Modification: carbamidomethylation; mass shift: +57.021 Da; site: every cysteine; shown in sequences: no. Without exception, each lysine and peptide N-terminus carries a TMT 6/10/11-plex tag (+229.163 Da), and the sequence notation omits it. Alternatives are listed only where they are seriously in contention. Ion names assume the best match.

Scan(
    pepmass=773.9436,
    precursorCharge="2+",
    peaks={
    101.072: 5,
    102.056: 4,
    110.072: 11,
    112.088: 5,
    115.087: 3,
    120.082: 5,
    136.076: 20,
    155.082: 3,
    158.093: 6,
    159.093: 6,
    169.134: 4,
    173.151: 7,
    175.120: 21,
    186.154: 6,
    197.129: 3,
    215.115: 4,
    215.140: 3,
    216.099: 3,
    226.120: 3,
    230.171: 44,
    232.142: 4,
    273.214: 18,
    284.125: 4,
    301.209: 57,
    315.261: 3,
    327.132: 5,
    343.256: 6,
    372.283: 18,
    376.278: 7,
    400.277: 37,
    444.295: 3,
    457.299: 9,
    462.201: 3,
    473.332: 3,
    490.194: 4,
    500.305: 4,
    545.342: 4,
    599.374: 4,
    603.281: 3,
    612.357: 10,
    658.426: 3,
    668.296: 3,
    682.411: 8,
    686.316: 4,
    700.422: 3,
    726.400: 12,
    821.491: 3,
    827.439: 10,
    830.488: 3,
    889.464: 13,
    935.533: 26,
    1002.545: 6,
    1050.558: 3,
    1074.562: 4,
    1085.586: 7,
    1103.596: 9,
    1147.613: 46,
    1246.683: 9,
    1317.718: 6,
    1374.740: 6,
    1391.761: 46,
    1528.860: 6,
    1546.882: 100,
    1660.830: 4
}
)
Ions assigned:
- y1, 175.12
- y2, 232.14
- y4, 444.30
- y5, 545.34
- y6, 658.43
- y7, 821.49
- y8, 935.53
- y9, 1050.56
- y10, 1147.61
- y11, 1246.68
- b1, 301.21
- b2, 400.28
- b4, 612.36
- b5, 726.40
- b6, 889.46
- b7, 1002.55
- b8, 1103.60
- y1-NH3, 158.09
- y2-NH3, 215.12
- b8-H2O, 1085.59
- a1, 273.21
- a2, 372.28
- precursor, 1546.88
- VP-CO internal, 169.13
- VP internal, 197.13
- LT internal, 215.14
- PDN internal, 327.13
- PDNY internal, 490.19
- PDNYL internal, 603.28
- imm R-NH3, 112.09
- imm Y, 136.08
- intact tag, 230.17
ID: AVPDNYLTIVGR, very strong
Mods: only the fixed ones
Calculated monoisotopic mass: 1545.8718 Da
Intensity explained: 72%
Backbone bonds with an ion: 10 of 11
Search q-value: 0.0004
Observed mass: 1545.873 Da

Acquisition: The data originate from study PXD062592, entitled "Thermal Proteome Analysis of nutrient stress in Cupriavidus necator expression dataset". The analysed material came from Cupriavidus necator H16. Conditions of this sample: strain: H16; material: cells. The digesting enzyme was trypsin. These spectra were measured on Q Exactive. These are deconvoluted peaks, so an ion of higher charge, the precursor included, can appear at its 1+ m/z.